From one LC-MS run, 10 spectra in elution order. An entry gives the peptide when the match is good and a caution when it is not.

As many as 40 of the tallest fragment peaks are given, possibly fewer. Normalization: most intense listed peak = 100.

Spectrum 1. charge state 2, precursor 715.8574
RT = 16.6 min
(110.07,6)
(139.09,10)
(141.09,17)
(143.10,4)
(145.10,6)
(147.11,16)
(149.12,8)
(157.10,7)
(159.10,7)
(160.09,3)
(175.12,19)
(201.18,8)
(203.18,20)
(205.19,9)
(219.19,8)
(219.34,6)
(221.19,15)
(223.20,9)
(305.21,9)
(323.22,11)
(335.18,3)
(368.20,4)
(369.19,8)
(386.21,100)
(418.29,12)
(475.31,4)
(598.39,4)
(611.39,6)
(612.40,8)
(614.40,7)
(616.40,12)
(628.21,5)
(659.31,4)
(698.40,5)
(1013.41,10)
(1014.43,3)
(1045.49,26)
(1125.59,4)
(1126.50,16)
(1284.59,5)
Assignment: [iTRAQ8plex]-LGC[Carbamidomethyl]HGTDPNR
Probability: 0.98
Annotated peaks:
ion	m/z
imm(H)	110.07
y1	175.12
y3-H2O	368.20
y3-NH3	369.19
y3	386.21
b1	418.29
b2	475.31
y6	659.31
y9	1013.41
b7	1045.49

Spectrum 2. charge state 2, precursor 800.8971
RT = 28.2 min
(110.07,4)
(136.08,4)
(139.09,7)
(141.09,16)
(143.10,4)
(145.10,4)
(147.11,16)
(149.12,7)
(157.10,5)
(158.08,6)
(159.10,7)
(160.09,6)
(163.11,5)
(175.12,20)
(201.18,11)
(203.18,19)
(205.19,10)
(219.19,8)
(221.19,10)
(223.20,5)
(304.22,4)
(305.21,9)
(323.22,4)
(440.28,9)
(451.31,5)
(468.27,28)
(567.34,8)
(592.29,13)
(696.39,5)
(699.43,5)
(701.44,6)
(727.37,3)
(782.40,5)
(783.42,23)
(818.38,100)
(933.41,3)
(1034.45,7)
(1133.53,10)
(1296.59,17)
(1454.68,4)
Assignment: [iTRAQ8plex]-YVTDPETGC[Carbamidomethyl]VR
Probability: 0.99
Annotated peaks:
ion	m/z
imm(Y)	136.08
y1	175.12
a1	440.28
b1	468.27
b2	567.34
y5	592.29
b4	783.42
y7	818.38
y8	933.41
y9	1034.45
y10	1133.53

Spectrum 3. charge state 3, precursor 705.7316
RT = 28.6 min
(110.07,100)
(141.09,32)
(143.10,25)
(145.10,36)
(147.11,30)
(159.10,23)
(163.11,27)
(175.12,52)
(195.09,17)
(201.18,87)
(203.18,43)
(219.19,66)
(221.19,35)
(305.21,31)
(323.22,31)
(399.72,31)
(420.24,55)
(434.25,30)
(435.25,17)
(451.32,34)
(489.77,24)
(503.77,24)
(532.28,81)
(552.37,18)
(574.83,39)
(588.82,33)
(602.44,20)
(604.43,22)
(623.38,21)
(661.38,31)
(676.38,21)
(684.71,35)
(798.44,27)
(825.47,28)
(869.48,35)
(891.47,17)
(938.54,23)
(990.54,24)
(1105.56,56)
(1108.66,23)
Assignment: [iTRAQ8plex]-EINHAHGILSDATK[iTRAQ8plex] via the M+1 peak
Probability: 0.99
Annotated peaks:
ion	m/z
imm(H)	110.07
b4²⁺	399.72
b1	434.25
b5²⁺	435.25
y1	451.32
b6²⁺	503.77
b7²⁺	532.28
y2	552.37
b8²⁺	588.82
b3	661.38
b4	798.44
y5	825.47
b5	869.48
y6	938.54
y8	1108.66

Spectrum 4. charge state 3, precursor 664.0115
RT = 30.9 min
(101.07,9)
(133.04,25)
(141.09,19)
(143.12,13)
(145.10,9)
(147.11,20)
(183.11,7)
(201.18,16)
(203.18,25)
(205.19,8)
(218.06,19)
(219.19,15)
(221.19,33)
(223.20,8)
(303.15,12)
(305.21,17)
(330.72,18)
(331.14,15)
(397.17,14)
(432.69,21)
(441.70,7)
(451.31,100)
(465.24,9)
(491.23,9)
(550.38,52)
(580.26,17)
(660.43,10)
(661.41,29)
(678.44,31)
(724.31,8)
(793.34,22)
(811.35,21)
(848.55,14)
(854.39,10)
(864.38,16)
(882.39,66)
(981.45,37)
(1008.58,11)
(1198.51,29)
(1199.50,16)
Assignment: [iTRAQ8plex]-C[Carbamidomethyl]DSGSAVC[Carbamidomethyl]GIQVK[iTRAQ8plex] via the M+1 peak
Probability: 0.99
Annotated peaks:
ion	m/z
imm(Q)	101.07
imm(C(cam))	133.04
int. C[Carbamidomethyl]G	218.06
int. AVC[Carbamidomethyl]	331.14
y1	451.31
b1	465.24
y2	550.38
b2	580.26
y3-H2O	660.43
y3-NH3	661.41
y3	678.44
b4	724.31
b5-H2O	793.34
b5	811.35
y5	848.55
a6	854.39
b6-H2O	864.38
b6	882.39
b7	981.45
y6	1008.58
b9	1198.51

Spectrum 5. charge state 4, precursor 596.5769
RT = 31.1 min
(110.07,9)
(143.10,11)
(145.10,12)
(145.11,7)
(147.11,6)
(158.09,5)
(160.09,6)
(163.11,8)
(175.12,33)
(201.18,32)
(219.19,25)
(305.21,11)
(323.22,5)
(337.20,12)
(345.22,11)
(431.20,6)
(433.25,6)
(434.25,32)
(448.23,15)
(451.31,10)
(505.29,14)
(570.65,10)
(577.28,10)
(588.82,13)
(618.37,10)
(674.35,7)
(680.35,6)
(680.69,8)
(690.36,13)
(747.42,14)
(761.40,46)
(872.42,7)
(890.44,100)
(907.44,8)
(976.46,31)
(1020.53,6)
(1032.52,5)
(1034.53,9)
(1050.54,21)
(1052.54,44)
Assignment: [iTRAQ8plex]-RPDNVK[iTRAQ8plex]FEDVDDVAR
Probability: 0.35
Annotated peaks:
ion	m/z
y1-NH3	158.09
y1	175.12
b3²⁺	337.20
y3	345.22
b9³⁺	570.65
y6	674.35
b12³⁺	680.35

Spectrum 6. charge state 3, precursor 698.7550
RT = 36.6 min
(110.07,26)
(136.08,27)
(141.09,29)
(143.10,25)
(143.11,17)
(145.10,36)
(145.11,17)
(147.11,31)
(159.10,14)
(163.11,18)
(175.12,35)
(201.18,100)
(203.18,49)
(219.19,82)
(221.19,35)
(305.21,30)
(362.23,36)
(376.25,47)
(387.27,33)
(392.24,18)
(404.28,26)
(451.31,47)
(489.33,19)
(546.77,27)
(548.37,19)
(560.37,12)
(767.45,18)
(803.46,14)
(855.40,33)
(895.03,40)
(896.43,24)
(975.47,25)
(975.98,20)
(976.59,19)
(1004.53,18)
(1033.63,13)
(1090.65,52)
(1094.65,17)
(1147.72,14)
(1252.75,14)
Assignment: [iTRAQ8plex]-ALASGLESGVVTRPK[iTRAQ8plex] via the M+1 peak
Probability: 0.75
Annotated peaks:
ion	m/z
cleaved tag	305.21
b1	376.25
y1	451.31
b2	489.33
y2	548.37
b3	560.37
y12²⁺	767.45
y8	1147.72

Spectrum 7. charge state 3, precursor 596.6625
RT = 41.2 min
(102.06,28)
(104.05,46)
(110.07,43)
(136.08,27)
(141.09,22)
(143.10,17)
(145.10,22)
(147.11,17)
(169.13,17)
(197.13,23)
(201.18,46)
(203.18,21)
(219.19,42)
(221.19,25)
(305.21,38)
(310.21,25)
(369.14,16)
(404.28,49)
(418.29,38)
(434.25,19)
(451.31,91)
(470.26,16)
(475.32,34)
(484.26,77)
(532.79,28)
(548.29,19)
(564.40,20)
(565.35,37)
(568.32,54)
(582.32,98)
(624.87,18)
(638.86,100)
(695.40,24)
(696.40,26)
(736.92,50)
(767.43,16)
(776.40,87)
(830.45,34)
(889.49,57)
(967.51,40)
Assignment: [iTRAQ8plex]-ENLDLMAMNK[iTRAQ8plex] via the M+1 peak
Probability: 0.99
Annotated peaks:
ion	m/z
imm(E)	102.06
imm(M)	104.05
cleaved tag	305.21
b1	434.25
y1	451.31
b2	548.29
y2	565.35
y3	696.40
y4	767.43
b4	776.40
b5	889.49

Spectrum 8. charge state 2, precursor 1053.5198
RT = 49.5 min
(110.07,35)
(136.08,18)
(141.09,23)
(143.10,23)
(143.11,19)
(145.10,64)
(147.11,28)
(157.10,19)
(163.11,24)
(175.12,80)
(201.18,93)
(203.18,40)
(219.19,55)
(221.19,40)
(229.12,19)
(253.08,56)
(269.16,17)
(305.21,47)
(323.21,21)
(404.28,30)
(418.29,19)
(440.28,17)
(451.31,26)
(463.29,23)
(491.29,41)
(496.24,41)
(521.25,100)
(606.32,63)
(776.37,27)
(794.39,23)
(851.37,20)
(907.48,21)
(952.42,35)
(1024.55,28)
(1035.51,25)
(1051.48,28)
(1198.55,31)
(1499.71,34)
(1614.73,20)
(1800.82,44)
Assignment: [iTRAQ8plex]-WDSTLFVTGSADQSMR via the M+1 peak
Probability: 0.99
Annotated peaks:
ion	m/z
y1	175.12
a1	463.29
b1	491.29
y4	521.25
b2	606.32
y8	851.37
b5	907.48
y9	952.42
y10	1051.48
y11	1198.55
y14	1499.71
y15	1614.73

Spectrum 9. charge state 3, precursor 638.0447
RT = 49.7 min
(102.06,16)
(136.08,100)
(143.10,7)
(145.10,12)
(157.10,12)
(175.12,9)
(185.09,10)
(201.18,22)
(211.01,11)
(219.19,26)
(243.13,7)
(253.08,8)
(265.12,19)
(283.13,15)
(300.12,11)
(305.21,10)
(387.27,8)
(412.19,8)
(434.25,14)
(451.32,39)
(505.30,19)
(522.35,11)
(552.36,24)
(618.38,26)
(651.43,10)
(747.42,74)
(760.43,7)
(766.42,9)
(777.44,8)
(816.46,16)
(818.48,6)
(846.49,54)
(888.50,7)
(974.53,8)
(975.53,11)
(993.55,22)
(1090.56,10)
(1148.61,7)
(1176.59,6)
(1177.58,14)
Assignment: [iTRAQ8plex]-ELTIEELNLK[iTRAQ8plex]T via the M+1 peak
Probability: 0.15
Not ruled out: [iTRAQ8plex]-AENK[iTRAQ8plex]RPWFVR via the M+1 peak [0.10]
More than one peptide fits the precursor and some of the fragments.
Annotated peaks for the leading candidate:
ion	m/z
y1-H2O	102.06
b1	434.25
y2	552.36

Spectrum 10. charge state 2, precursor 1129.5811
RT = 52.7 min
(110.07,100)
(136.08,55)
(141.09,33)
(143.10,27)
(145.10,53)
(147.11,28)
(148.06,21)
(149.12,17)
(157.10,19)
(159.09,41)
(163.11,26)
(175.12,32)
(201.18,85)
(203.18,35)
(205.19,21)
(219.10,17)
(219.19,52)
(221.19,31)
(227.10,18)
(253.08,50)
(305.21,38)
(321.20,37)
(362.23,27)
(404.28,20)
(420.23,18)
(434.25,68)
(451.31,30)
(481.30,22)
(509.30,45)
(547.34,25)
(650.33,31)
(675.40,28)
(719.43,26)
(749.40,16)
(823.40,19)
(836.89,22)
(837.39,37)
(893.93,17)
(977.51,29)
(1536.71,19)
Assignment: [iTRAQ8plex]-ELQLEQEELYQTFQR
Probability: 0.45
Annotated peaks:
ion	m/z
imm(Y)	136.08
y1	175.12
b1	434.25
b2	547.34
b3	675.40

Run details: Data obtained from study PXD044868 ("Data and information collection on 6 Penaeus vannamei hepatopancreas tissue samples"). Material from Penaeus vannamei was analysed. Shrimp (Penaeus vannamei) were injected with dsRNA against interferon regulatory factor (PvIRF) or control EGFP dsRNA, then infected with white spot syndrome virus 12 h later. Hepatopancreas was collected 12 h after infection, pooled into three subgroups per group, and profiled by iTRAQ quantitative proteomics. Recorded for this sample: material: hepatopancreas; treatment: white spot syndrome virus infection; time: 12 h post infection. The sample was digested using trypsin. The instrument used was Q Exactive HF.